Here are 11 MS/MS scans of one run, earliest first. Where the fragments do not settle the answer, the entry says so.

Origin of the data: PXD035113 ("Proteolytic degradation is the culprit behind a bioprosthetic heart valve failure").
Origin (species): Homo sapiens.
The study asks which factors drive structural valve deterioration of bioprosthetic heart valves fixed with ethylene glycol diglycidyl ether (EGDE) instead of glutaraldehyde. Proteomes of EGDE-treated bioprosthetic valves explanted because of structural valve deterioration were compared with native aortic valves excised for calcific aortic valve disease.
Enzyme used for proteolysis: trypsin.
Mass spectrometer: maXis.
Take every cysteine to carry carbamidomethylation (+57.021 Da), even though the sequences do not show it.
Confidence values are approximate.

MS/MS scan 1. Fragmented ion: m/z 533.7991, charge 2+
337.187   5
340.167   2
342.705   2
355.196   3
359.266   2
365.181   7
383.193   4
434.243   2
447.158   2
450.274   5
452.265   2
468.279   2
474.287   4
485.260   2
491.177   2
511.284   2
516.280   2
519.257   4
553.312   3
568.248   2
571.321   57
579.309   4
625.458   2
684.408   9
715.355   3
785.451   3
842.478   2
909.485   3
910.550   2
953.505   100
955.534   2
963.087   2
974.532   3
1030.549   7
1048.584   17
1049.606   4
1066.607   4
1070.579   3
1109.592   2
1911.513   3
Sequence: LQ[Ammonia-loss]GTLPVEAR [fair]
Peak assignments:
- y5, 571.321
- y6, 684.408
- y6²⁺, 342.705
- y7, 785.451
- y8, 842.478
- y9, 953.505
- b4, 383.193
- y5-H2O, 553.312
- b4-H2O, 365.181
- a4, 355.196

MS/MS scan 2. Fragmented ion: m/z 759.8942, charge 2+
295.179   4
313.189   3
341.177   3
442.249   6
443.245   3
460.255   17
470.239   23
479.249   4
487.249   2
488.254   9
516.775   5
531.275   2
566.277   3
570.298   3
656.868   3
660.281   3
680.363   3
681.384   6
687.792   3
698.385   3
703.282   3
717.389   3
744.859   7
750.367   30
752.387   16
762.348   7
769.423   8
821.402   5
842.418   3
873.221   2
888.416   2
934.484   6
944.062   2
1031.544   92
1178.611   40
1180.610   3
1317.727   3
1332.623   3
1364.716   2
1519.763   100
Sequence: GPSVFPLAPSSKSTSG [firm]
Backbone bonds with an ion: 8 of 15; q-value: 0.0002; Stretches of unproven order: G1-P2, S3-V4, P9-S10, K12-G16
Peak assignments:
- y5, 479.249
- y6, 566.277
- y8, 750.367
- y9, 821.402
- y10, 934.484
- y11, 1031.544
- y12, 1178.611
- y14, 1364.716
- b4, 341.177
- b5, 488.254
- b7, 698.385
- b8, 769.423
- b5-H2O, 470.239
- a4, 313.189
- a5, 460.255
- internal PSSKS, 487.249

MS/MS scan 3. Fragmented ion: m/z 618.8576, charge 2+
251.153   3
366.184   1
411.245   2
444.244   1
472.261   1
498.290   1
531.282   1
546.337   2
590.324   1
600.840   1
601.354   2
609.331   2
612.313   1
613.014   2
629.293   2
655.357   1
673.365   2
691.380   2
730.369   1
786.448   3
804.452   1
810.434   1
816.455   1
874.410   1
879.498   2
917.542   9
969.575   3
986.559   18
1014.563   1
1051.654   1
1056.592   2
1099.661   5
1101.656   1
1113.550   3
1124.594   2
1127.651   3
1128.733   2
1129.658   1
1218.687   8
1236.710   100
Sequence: HLS[Dehydrated]LLTTLSNR [good]
Backbone bonds with an ion: 6 of 10; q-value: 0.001; Protein's organism: Homo sapiens; Stretches of unproven order: T7-R11
Peak assignments:
- y5, 590.324
- y6, 691.380
- y7, 804.452
- y8, 917.542
- y9, 986.559
- y10, 1099.661
- b2, 251.153
- b5, 546.337
- y6-H2O, 673.365
- y7-H2O, 786.448
- precursor, 1236.710

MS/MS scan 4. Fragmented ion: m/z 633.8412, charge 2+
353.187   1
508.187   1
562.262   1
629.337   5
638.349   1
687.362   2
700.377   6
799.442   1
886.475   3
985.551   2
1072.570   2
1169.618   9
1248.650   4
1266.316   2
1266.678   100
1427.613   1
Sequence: PPSVSVAPGQTAR [firm]
Backbone bonds with an ion: 7 of 12; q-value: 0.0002; Protein's organism: Homo sapiens; Stretches of unproven order: P8-R13
Peak assignments:
- y6, 629.337
- y7, 700.377
- y8, 799.442
- y9, 886.475
- y10, 985.551
- y11, 1072.570
- y12, 1169.618
- b7, 638.349
- precursor, 1266.678

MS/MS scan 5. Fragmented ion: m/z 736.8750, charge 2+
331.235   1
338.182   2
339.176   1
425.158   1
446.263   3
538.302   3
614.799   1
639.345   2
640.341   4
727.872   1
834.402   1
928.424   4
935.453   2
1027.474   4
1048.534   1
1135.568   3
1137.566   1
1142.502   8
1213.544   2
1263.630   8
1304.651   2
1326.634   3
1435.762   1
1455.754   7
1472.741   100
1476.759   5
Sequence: unknown

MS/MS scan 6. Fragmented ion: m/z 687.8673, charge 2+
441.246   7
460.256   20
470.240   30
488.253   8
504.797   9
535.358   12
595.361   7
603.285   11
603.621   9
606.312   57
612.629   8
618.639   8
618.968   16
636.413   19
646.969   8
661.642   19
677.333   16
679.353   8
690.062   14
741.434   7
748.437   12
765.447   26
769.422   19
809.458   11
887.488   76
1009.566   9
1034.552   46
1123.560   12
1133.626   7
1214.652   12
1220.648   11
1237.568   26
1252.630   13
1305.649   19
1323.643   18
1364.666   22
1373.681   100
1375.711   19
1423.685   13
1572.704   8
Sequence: GPSVFPLAPSSKST [good]
Backbone bonds with an ion: 5 of 13; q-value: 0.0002; Stretches of unproven order: G1-P2, P6-A8, P9-T14
Peak assignments:
- y6, 606.312
- y9, 887.488
- y10, 1034.552
- y11, 1133.626
- y12, 1220.648
- b5, 488.253
- b8, 769.422
- b5-H2O, 470.240
- a5, 460.256
- a8, 741.434
- precursor-NH3²⁺, 679.353

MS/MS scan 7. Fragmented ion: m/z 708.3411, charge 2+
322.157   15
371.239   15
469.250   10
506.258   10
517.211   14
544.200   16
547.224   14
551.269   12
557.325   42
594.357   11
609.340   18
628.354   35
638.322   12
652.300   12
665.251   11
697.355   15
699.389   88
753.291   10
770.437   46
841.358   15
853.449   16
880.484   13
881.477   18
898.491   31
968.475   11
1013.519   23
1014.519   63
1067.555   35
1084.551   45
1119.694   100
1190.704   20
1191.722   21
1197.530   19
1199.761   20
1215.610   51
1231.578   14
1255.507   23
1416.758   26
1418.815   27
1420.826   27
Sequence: AEMADQAAAWLT[Dehydrated]R [good]
Backbone bonds with an ion: 9 of 12; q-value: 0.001; Protein's organism: Homo sapiens; Stretches of unproven order: A1-E2, L11-R13
Peak assignments:
- y3, 371.239
- y4, 557.325
- y5, 628.354
- y6, 699.389
- y7, 770.437
- y8, 898.491
- y9, 1013.519
- y10, 1084.551
- y11, 1215.610
- y8-H2O, 880.484
- y8-NH3, 881.477
- b9-H2O, 841.358

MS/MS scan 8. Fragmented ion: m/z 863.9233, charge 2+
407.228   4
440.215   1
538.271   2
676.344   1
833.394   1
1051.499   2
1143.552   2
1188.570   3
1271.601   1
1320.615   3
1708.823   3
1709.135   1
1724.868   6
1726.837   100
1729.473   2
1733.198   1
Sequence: PGGIDVHTHFQMPYK [good]
Backbone bonds with an ion: 5 of 14; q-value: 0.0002; Protein's organism: Homo sapiens; Stretches of unproven order: P1-D5, T8-Q11, P13-K15
Peak assignments:
- y3, 407.228
- y4, 538.271
- y8, 1051.499
- y9, 1188.570
- b5, 440.215
- b7, 676.344
- b12, 1320.615
- precursor, 1726.837

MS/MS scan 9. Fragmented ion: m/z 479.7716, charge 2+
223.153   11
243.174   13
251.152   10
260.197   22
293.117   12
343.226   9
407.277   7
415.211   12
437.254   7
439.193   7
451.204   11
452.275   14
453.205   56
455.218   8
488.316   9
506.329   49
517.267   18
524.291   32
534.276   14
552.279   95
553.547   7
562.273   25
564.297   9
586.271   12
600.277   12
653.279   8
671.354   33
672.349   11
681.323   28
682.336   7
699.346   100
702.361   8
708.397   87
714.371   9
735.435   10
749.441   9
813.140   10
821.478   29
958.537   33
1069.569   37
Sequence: HLSDVFLK [firm]
Backbone bonds with an ion: 5 of 7; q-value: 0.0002; Protein's organism: Homo sapiens; Stretches of unproven order: S3-D4, L7-K8
Peak assignments:
- y2, 260.197
- y4, 506.329
- y6, 708.397
- y7, 821.478
- b2, 251.152
- b4, 453.205
- b5, 552.279
- b6, 699.346
- y2-NH3, 243.174
- b5-H2O, 534.276
- b6-H2O, 681.323
- a2, 223.153
- a6, 671.354
- precursor, 958.537

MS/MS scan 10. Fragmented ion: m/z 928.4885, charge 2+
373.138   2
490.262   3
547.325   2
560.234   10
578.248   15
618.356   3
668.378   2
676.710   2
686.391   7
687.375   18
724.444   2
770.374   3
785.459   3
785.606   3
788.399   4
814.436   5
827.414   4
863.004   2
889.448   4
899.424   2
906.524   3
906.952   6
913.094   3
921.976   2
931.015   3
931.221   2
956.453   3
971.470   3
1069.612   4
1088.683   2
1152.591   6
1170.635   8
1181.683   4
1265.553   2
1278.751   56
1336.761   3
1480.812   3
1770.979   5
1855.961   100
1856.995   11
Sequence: LFDSDPITVT[Dehydrated]VPVEVSR [speculative]
Peak assignments:
- y4, 490.262
- y6, 686.391
- y7, 785.459
- y11, 1181.683
- y12, 1278.751
- y14, 1480.812
- b5, 578.248
- b7, 788.399
- b8, 889.448
- b11, 1170.635
- y6-H2O, 668.378
- b5-H2O, 560.234
- b7-H2O, 770.374
- b11-H2O, 1152.591

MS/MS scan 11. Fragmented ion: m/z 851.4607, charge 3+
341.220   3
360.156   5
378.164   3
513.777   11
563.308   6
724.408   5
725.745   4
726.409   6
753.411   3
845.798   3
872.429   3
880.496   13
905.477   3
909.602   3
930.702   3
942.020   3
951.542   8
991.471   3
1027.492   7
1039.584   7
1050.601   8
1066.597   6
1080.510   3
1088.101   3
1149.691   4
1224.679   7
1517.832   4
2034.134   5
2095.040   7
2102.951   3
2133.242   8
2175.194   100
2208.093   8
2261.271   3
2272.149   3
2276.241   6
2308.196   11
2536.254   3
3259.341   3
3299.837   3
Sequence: EFTPPVQAAYQK[Carbamyl]VVAGVANALAHK [speculative]
Peak assignments:
- y7, 724.408
- y9, 880.496
- y10, 951.542
- y11, 1050.601
- y20²⁺, 1039.584
- y21, 2175.194
- y21²⁺, 1088.101
- y22, 2276.241
- b3, 378.164
- b3-H2O, 360.156